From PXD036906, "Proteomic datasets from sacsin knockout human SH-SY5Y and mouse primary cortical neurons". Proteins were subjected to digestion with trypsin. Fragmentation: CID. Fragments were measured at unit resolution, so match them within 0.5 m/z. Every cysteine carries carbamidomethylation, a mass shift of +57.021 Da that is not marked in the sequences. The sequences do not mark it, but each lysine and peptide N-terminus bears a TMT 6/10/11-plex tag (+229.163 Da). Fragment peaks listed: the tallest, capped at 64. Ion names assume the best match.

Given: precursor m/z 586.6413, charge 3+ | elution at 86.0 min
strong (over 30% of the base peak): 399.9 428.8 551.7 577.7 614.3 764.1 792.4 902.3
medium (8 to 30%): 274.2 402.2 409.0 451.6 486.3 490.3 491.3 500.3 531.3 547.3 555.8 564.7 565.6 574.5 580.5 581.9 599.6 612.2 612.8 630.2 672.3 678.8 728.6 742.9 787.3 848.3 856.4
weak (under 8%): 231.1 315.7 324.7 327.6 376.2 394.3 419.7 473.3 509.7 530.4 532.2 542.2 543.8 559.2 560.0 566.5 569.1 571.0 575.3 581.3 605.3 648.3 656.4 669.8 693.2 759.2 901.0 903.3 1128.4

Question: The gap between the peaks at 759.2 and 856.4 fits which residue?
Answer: Between the peaks lies a gap of 97.2, matching proline (P), for which the residue mass is 97.1.

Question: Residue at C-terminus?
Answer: Arginine (R)

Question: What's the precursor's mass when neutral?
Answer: By the relation M = (m/z − 1.00728) × 3, M is 1756.902 Da.

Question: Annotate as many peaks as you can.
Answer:
274.2 y2+ +VR
402.2 y3+ +Q
630.2 y5+ +VE
315.7 y5++
759.2 y6+ +E
856.4 y7+ +P
428.8 y7++
486.3 y8++ +D
543.8 y9++ +D
559.2 b3+ +ELS
672.3 b4+ +L
787.3 b5+ +D
902.3 b6+ +D
451.6 b6++
500.3 b7++ +P
1128.4 b8+ +E
564.7 b8++
614.3 b9++ +V
678.8 b10++ +E
742.9 b11++ +Q
792.4 b12++ +V
419.7 y7-H2O++
555.8 b8-H2O++
605.3 b9-H2O++
669.8 b10-H2O++
531.3 y4+ or a3+
580.5 parent-H2O+++
903.3 b6+ isotope

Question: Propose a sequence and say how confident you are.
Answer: ELSLDDPEVEQVR (prob. 99%)

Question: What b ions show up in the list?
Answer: b3, b4, b5, b6, b7, b8, b9, b10, b11 and b12.

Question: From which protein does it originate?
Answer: Alanyl-tRNA editing protein Aarsd1 (Aarsd1, Q3THG9), residues 172 to 184; it is shared, with other genes numbering 1.